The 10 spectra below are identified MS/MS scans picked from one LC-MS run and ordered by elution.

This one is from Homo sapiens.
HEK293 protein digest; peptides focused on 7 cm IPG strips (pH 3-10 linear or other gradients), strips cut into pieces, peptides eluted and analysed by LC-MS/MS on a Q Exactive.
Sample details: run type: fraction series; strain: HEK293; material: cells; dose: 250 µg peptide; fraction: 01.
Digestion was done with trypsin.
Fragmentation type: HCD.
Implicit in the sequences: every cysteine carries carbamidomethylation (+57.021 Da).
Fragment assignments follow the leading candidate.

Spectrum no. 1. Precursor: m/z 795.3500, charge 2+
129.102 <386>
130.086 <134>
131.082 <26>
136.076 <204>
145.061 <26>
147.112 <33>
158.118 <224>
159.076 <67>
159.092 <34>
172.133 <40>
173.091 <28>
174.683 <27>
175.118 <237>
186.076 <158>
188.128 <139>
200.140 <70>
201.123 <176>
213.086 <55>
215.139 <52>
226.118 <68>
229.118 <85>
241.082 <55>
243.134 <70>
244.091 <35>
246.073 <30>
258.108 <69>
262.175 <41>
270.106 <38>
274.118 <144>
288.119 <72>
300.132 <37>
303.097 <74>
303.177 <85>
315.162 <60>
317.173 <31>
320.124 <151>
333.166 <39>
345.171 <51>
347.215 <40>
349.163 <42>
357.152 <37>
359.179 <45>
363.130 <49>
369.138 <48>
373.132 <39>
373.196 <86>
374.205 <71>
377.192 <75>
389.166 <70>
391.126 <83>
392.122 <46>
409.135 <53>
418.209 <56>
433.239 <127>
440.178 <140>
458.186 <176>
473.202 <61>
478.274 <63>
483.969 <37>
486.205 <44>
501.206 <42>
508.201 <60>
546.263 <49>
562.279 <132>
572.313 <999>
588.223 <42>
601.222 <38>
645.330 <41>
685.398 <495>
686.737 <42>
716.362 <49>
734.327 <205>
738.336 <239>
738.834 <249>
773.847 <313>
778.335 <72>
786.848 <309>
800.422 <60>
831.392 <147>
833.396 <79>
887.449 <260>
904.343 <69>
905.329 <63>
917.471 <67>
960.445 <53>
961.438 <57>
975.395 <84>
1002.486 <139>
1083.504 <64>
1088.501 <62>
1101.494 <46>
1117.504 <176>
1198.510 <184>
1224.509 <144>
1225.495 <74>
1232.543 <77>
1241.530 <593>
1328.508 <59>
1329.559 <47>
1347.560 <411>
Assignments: 572.313: y5, 685.398: y6, 1347.560: y12, 786.848: prec-17^2, 887.449: y8, 738.834: y13^2+i, 738.336: y13^2, 175.118: y1, 1117.504: y10, 1002.486: y9, 303.177: y2, 1232.543: y11, 226.118: b2-17, 473.202: b4, 800.422: y7, 1329.559: y12-18, 588.223: b5
Proposed sequence: [Carbamyl]-AKDDDDSDIPTAQR
Reliability: 99%

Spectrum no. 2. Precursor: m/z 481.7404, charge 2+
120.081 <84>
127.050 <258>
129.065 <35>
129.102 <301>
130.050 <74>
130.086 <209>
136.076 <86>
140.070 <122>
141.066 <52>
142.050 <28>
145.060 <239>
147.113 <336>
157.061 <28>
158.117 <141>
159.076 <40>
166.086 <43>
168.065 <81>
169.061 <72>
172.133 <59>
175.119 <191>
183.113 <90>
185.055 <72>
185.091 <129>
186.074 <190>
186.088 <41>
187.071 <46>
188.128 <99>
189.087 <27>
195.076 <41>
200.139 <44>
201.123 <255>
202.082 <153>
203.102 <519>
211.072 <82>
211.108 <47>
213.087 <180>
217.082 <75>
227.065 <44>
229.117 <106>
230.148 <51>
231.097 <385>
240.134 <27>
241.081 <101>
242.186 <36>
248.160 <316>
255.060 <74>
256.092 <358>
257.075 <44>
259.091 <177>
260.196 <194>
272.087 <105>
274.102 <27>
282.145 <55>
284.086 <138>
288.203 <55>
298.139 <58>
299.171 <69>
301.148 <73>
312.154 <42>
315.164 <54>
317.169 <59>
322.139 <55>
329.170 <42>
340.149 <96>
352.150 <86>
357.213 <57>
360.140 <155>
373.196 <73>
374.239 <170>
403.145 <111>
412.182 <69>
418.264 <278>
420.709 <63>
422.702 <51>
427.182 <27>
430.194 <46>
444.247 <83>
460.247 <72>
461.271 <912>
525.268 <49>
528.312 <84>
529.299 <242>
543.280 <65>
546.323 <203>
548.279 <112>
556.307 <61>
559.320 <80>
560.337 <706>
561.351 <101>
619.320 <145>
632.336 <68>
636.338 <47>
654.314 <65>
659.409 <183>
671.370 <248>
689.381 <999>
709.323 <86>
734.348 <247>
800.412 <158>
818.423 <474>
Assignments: 689.381: y6, 461.271: y4, 560.337: y5, 818.423: y7, 256.092: b2-18, 147.113: y1, 129.102: y1-18, 671.370: y6-18, 145.060: b1, 130.086: y1-17, 260.196: y2, 374.239: y3, 800.412: y7-18, 403.145: b3, 444.247: y4-17, 301.148: int. VSN, 357.213: y3-17, 315.164: int. SNL, 430.194: int. EVSN, 242.186: y2-18, 274.102: b2
Proposed sequence: [Carbamyl]-TEEVSNLK
Reliability: 99%

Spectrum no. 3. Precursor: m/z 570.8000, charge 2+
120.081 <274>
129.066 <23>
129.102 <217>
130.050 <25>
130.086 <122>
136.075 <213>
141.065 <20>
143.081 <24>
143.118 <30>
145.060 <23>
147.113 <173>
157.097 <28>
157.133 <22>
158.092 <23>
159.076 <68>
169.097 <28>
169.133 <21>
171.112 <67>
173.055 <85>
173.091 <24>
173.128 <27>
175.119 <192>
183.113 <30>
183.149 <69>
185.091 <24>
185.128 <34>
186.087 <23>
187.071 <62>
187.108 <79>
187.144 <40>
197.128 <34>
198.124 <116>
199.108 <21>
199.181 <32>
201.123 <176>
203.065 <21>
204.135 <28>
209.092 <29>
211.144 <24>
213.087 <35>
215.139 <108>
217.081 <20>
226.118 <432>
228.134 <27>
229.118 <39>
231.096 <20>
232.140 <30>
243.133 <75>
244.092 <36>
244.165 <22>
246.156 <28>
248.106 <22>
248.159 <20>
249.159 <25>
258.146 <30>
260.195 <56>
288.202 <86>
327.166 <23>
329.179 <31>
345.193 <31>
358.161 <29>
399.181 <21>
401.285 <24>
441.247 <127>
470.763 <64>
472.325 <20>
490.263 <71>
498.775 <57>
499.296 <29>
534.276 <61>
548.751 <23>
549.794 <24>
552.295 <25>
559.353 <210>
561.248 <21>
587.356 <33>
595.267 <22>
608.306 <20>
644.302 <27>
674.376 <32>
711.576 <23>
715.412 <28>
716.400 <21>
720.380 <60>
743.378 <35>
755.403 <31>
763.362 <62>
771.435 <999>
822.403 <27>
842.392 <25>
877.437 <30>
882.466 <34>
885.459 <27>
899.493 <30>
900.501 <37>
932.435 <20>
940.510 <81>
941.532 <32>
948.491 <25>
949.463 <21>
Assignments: 771.435: y7, 559.353: y5, 175.119: y1, 441.247: y8-18^2, 288.202: y2, 490.263: y9-17^2, 498.775: y9^2, 882.466: y8-17, 674.376: y6, 329.179: y6-17^2, 899.493: y8, 401.285: y3, 158.092: y1-17, 145.060: b1, 949.463: b9-17, 472.325: y4
Proposed sequence: [Carbamyl]-TPQPDSALIR
Reliability: 99%

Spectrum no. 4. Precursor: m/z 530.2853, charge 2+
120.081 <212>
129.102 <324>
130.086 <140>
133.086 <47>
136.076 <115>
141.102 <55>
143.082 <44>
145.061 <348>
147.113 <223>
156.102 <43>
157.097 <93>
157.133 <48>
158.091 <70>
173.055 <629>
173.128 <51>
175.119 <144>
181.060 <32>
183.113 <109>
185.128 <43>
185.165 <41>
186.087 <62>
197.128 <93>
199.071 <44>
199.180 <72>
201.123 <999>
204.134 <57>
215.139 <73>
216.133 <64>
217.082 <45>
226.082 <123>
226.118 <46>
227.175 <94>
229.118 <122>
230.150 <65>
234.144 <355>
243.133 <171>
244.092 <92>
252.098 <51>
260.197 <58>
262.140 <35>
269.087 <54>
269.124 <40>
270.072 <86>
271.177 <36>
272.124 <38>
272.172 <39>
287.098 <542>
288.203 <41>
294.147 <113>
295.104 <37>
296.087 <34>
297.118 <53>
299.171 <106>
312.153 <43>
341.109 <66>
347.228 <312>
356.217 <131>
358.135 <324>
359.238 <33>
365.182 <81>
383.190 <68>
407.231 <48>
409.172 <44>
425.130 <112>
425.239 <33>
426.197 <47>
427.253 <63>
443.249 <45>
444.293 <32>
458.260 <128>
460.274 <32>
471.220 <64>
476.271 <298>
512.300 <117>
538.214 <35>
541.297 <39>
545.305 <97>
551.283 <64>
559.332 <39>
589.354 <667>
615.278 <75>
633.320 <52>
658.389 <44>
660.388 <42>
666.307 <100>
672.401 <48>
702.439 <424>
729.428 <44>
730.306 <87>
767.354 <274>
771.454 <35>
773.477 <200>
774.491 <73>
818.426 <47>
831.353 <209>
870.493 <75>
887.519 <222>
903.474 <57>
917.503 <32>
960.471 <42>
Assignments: 201.123: int. LS, 589.354: y5, 173.055: b1, 287.098: b2, 702.439: y6, 234.144: y2, 145.061: a1, 358.135: b3, 129.102: y1-18, 347.228: y3, 476.271: y4, 147.113: y1, 887.519: y8, 773.477: y7, 243.133: int. LE, 130.086: y1-17, 356.217: int. LLE, 458.260: y4-18, 183.113: int. LS-18, 299.171: int. NAL, 227.175: int. LL, 270.072: b2-17, 870.493: y8-17, 215.139: int. LE-28, 199.180: int. LL-28, 158.091: int. NA-28, 341.109: b3-17, 471.220: b4, 216.133: y2-18, 427.253: int. ALLE, 186.087: int. NA, 269.087: b2-18, 173.128: int. LS-28, 157.133: int. AL-28, 443.249: int. LELS, 185.128: int. AL
Proposed sequence: [Carbamyl]-ENALLELSK
Reliability: 99%

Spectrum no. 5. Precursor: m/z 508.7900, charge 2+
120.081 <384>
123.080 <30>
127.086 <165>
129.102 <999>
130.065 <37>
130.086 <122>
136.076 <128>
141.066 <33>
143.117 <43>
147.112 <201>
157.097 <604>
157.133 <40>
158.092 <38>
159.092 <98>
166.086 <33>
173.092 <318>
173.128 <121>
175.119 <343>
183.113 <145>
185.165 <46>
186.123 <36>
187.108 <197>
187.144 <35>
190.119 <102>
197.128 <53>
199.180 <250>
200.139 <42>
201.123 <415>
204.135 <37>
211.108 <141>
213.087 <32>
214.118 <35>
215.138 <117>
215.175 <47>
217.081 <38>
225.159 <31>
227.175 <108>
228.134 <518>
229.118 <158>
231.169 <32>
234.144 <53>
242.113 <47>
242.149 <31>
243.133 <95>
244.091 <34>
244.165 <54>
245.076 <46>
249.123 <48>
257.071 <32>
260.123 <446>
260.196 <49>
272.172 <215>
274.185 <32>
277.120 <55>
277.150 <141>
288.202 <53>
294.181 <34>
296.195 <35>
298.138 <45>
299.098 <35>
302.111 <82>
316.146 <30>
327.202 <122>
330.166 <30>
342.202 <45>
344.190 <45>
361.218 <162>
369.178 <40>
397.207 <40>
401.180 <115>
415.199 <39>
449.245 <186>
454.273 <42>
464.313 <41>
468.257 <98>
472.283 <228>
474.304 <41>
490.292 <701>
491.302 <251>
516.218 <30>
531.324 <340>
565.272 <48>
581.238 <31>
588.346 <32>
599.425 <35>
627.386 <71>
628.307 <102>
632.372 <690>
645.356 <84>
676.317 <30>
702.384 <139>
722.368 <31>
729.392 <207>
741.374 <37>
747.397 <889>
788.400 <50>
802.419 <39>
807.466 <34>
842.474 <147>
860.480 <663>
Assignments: 129.102: a1, 747.397: y7, 632.372: y6, 860.480: y8, 157.097: b1, 175.119: y1, 531.324: y5, 729.392: y7-18, 361.218: y3, 344.190: y3-17, 474.304: y4, 158.092: y1-17, 274.185: y2, 330.166: int. LDT
Proposed sequence: [Carbamyl]-ILDTGISVR
Reliability: 99%

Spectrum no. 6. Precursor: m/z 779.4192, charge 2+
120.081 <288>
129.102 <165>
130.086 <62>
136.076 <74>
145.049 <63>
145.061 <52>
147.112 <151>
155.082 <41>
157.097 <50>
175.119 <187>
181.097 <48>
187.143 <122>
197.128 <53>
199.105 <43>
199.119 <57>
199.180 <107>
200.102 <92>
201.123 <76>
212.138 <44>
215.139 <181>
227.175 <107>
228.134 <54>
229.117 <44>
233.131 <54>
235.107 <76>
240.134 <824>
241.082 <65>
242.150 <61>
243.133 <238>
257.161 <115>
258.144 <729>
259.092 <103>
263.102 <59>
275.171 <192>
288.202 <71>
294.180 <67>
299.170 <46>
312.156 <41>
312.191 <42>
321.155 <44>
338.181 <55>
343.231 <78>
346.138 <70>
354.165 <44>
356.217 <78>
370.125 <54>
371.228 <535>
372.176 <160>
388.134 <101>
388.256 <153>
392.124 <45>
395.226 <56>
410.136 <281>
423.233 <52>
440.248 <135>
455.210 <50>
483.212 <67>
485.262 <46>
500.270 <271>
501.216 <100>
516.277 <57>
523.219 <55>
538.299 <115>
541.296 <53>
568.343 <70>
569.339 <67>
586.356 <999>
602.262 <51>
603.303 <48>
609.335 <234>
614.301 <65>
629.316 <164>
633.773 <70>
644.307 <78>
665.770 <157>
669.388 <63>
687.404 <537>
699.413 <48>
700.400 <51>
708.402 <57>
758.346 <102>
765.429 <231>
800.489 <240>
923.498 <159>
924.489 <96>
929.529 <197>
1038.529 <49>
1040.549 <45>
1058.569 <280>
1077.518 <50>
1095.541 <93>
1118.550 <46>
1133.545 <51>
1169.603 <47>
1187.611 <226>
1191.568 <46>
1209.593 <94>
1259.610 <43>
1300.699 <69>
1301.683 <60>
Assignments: 586.356: y5, 240.134: b2-18, 258.144: b2, 687.404: y6, 371.228: b3, 1058.569: y9, 500.270: b4, 800.489: y7, 243.133: int. LE, 1187.611: y10, 929.529: y8, 275.171: y2, 215.139: int. IT, 129.102: y1-18, 629.316: b5, 372.176: int. LEE, 388.256: y3, 147.112: y1, 440.248: int. PTIQ, 187.143: int. IT-28, 257.161: y2-18, 227.175: int. IL, 199.180: int. IL-28, 259.092: int. EE, 388.134: int. EEE, 501.216: int. LEEE, 356.217: int. ILE, 343.231: a3, 568.343: y5-18, 1300.699: y11, 294.180: int. ITP-18, 241.082: int. EE-18, 669.388: y6-18, 130.086: y1-17, 242.150: int. IQ, 370.125: int. EEE-18, 197.128: int. IT-18, 145.061: b1, 1169.603: y10-18, 485.262: int. ILEE, 1040.549: y9-18, 354.165: int. LEE-18, 312.191: int. ITP
Proposed sequence: [Carbamyl]-TILEEEITPTIQK
Reliability: 99%

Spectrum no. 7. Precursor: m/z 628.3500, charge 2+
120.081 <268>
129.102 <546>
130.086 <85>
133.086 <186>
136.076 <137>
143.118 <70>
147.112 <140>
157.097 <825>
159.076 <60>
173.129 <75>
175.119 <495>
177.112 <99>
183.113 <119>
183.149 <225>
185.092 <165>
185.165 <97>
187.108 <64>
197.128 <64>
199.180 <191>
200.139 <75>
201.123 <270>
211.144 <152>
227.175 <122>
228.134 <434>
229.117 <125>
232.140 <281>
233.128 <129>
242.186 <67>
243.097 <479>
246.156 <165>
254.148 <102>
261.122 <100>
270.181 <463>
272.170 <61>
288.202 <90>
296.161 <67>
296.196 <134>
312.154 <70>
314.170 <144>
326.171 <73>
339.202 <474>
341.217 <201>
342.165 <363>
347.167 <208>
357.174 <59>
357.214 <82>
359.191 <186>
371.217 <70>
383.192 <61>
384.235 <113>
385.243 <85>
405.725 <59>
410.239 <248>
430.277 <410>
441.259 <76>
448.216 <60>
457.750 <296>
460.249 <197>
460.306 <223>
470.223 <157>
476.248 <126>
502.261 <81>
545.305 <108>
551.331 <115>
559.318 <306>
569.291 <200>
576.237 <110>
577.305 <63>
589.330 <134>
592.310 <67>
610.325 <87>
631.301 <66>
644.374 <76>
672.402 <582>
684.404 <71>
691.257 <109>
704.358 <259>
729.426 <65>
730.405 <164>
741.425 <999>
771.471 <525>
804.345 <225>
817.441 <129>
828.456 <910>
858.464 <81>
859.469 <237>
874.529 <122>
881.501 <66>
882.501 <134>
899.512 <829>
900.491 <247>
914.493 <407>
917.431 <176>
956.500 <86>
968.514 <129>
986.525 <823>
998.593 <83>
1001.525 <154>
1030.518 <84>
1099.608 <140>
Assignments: 741.425: y7, 828.456: y8, 157.097: b1, 986.525: y10, 129.102: a1, 175.119: y1, 339.202: b3-18, 270.181: b2, 430.277: y4, 410.239: b4-18, 359.191: int. LSAS, 1099.608: y11, 545.305: y5, 288.202: y2, 357.214: b3, 644.374: y6, 312.154: int. PVD, 371.217: y7^2, 242.186: a2, 383.192: int. PVDA, 405.725: y8-18^2, 357.174: int. VDAA
Proposed sequence: [Carbamyl]-LLSASPVDAAIR
Reliability: 99%

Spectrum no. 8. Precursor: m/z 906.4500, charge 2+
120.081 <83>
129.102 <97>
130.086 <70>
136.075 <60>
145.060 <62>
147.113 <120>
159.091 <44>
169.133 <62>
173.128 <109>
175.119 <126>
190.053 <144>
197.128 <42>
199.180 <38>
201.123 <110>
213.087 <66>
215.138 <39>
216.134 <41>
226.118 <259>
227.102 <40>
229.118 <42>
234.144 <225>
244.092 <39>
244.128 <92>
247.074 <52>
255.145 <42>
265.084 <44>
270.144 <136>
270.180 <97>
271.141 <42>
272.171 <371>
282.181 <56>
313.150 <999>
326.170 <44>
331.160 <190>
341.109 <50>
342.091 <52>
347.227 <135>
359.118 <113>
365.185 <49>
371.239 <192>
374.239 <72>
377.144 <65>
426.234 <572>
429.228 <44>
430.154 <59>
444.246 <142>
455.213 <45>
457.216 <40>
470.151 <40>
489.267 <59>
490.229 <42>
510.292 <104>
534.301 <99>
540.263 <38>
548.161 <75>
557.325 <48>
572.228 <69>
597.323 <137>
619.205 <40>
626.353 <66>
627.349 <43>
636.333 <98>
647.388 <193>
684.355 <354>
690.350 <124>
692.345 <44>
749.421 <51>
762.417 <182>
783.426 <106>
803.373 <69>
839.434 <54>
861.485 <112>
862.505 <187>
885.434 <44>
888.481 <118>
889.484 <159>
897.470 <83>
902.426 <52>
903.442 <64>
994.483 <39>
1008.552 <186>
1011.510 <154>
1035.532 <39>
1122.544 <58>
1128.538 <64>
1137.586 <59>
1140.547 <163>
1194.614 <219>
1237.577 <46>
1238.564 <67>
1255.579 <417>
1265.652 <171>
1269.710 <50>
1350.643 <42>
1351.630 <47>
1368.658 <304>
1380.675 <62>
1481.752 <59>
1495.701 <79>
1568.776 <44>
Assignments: 313.150: b3-18, 426.234: b4-18, 1255.579: y11, 684.355: y6, 1368.658: y12, 226.118: b2-18, 234.144: y2, 331.160: b3, 1140.547: y10, 1011.510: y9, 444.246: b4, 597.323: y5, 347.227: y3, 147.113: y1, 359.118: int. DEN, 201.123: int. SL, 173.128: int. SL-28, 783.426: y7, 510.292: y4, 129.102: y1-18, 244.128: b2, 897.470: y8, 130.086: y1-17, 1238.564: y11-17, 1128.538: b10, 145.060: b1, 136.075: immonium Y, 1481.752: y13, 1122.544: y10-18, 341.109: int. DEN-18, 557.325: b5, 1351.630: y12-17, 1237.577: y11-18, 1568.776: y14, 1350.643: y12-18, 229.118: int. LD, 216.134: a2, 994.483: y9-17, 244.092: int. EN
Proposed sequence: [Carbamyl]-TVSLLDENNVSSYLSK
Reliability: 99%

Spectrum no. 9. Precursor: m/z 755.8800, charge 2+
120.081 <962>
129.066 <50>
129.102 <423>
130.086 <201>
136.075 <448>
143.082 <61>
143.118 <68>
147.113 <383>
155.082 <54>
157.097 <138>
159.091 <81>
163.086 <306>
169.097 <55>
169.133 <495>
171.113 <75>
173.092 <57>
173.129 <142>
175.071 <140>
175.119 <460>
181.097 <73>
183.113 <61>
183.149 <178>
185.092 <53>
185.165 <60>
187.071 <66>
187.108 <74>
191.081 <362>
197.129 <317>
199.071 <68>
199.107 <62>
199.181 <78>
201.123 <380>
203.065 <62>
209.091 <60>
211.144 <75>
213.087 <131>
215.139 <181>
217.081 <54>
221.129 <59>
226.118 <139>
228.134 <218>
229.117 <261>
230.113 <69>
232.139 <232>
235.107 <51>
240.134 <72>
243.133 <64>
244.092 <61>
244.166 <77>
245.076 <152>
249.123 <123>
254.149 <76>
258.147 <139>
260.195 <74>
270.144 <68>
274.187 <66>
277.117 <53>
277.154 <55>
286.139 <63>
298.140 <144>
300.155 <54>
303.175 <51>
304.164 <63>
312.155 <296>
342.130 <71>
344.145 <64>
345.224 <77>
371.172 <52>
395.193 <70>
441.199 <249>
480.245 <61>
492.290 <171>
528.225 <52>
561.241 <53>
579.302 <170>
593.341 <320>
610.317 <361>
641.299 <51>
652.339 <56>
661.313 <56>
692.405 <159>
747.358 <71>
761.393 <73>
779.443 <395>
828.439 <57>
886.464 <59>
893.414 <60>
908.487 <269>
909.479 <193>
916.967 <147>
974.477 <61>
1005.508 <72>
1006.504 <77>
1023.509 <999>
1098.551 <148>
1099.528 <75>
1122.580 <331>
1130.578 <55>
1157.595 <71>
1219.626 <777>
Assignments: 1023.509: y9, 120.081: immonium F, 1219.626: y11, 169.133: int. PV-28, 175.119: y1, 779.443: y7, 201.123: int. VT, 191.081: b1, 610.317: y11^2, 1122.580: y10, 593.341: y5, 197.129: int. PV, 163.086: a1, 312.155: int. PVD, 908.487: y8, 441.199: int. PVDE, 232.139: y2, 492.290: y4, 692.405: y6, 245.076: int. DE, 173.129: int. VT-28, 249.123: int. TF, 1006.504: y9-18+i, 345.224: y3, 171.113: int. IG, 187.108: int. SV, 181.097: int. TP-18, 1005.508: y9-18, 747.358: prec-17^2, 143.118: int. IG-28, 199.071: int. ES-18, 344.145: int. VDE, 199.107: int. TP, 183.113: int. VT-18, 221.129: int. TF-28, 652.339: y12-17^2, 169.097: int. SV-18, 217.081: int. ES, 371.172: b3-18, 528.225: int. PVDES
Proposed sequence: [Carbamyl]-FTPVDESVTFIGR
Reliability: 99%

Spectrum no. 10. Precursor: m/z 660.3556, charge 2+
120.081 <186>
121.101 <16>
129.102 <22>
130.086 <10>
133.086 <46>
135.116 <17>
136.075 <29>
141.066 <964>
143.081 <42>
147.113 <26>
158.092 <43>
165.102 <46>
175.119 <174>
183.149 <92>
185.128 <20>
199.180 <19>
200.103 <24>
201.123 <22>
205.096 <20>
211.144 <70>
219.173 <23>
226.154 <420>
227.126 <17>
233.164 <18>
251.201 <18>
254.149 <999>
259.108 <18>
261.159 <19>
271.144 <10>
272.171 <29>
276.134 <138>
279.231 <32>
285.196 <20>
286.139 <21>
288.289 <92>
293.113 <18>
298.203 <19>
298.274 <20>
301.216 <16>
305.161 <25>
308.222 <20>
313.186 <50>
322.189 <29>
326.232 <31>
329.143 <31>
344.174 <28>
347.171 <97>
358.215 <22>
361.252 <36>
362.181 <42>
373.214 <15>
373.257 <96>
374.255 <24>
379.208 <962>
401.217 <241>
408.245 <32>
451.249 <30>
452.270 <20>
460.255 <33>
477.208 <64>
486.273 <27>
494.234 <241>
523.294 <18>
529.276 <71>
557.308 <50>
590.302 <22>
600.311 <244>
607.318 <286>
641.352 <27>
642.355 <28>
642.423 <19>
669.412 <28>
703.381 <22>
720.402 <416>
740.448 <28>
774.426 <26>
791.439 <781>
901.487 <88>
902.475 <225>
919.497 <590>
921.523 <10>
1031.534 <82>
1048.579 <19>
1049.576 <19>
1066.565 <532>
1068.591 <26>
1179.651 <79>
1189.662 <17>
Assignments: 254.149: b2, 141.066: b1, 379.208: y3, 791.439: y7, 919.497: y8, 1066.565: y9, 226.154: a2, 720.402: y6, 607.318: y5, 600.311: b5, 494.234: y4, 401.217: b3, 902.475: y8-17, 120.081: immonium F, 175.119: y1, 276.134: int. FQ, 347.171: int. FQA, 901.487: y8-18, 1179.651: y10, 529.276: b4, 477.208: y4-17, 313.186: int. QAL, 158.092: y1-17, 362.181: y3-17, 460.255: y8^2, 451.249: y8-18^2, 322.189: y2, 305.161: y2-17, 200.103: int. QA, 703.381: y6-17, 286.139: int. IDG, 185.128: int. AL, 205.096: int. GF, 261.159: int. LF, 233.164: int. LF-28
Proposed sequence: [Carbamyl]-PLFQALIDGFR
Reliability: 99%